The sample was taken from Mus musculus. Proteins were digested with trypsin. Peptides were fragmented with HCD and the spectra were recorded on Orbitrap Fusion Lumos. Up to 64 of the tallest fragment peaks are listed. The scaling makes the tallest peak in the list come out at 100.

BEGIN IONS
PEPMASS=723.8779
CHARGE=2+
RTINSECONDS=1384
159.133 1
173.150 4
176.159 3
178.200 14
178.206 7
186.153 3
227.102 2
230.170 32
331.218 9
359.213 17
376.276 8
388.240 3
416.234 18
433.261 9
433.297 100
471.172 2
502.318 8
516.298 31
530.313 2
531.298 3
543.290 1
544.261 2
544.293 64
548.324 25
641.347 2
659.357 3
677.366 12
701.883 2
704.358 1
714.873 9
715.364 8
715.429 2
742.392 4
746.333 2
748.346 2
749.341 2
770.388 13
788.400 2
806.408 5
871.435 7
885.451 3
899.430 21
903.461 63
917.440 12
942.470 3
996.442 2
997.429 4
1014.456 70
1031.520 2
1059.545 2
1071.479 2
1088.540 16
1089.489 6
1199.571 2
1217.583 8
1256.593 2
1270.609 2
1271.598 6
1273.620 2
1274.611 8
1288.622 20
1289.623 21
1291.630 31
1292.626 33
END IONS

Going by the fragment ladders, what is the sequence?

Precursor neutral mass is 1445.741 Da (m/z 723.8779, charge state 2+).

The y series is read from the C-terminus and starts from water plus a proton (19.018):
y1 376.276: +357.258 = K(+229.16)
y2 433.297: +57.021 = G
y3 548.324: +115.027 = D
y4 677.366: +129.042 = E
y5 806.408: +129.042 = E
y6 903.461: +97.053 = P
y7 1031.520: +128.059 = Q
y8 1088.540: +57.020 = G
Last y ion to MH+: 358.21 = E with the terminal +229.16

b ions: N-terminus first, starting mass one proton (1.007):
b1 359.213: +358.206 = E with the terminal +229.16
b2 416.234: +57.021 = G
b3 544.293: +128.059 = Q
b4 641.347: +97.054 = P
b5 770.388: +129.041 = E
b6 899.430: +129.042 = E
b7 1014.456: +115.026 = D
b8 1071.479: +57.023 = G
Delta (MH+ - H2O - last b): 357.26 = K(+229.16)

The peptide matched here is [+229.1629]-EGQPEEDGK[+229.1629]; its mass is calculated as 1445.740 Da.

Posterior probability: 0.99
Ion assignments: 376.276 -> y1; 433.297 -> y2; 548.324 -> y3; 677.366 -> y4; 806.408 -> y5; 903.461 -> y6; 1031.520 -> y7; 1088.540 -> y8; 359.213 -> b1; 416.234 -> b2; 544.293 -> b3; 641.347 -> b4; 770.388 -> b5; 899.430 -> b6; 1014.456 -> b7; 1071.479 -> b8; 530.313 -> y3-H2O; 531.298 -> y3-NH3; 659.357 -> y4-H2O; 788.400 -> y5-H2O; 885.451 -> y6-H2O; 996.442 -> b7-H2O; 997.429 -> b7-NH3; 331.218 -> a1; 388.240 -> a2; 516.298 -> a3; 742.392 -> a5; 871.435 -> a6; 714.873 -> p-H2O^2+; 715.364 -> p-NH3^2+; 227.102 -> internal PE; 471.172 -> internal PEED; 230.170 -> whole tag